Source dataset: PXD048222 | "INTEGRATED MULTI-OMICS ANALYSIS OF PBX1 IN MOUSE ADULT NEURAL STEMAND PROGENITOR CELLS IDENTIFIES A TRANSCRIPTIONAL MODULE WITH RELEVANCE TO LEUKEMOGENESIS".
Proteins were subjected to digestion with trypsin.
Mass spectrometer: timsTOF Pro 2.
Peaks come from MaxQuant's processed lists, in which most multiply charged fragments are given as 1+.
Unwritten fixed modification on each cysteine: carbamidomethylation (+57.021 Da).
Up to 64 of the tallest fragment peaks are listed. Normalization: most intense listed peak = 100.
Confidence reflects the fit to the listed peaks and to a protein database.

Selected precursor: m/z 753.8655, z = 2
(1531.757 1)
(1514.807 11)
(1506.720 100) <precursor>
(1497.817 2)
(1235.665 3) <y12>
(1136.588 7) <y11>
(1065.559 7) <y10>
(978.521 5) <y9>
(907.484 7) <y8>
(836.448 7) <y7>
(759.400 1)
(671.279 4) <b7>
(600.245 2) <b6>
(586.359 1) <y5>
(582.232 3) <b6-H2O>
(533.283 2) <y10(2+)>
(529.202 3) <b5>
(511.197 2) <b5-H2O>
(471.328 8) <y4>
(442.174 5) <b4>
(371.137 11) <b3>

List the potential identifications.
CQ[Ammonia-loss]VASAASYDPVKK
Assignment confidence: fairly high

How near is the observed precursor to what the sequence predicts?
Expected m/z 753.8665; deviation -1.3 ppm.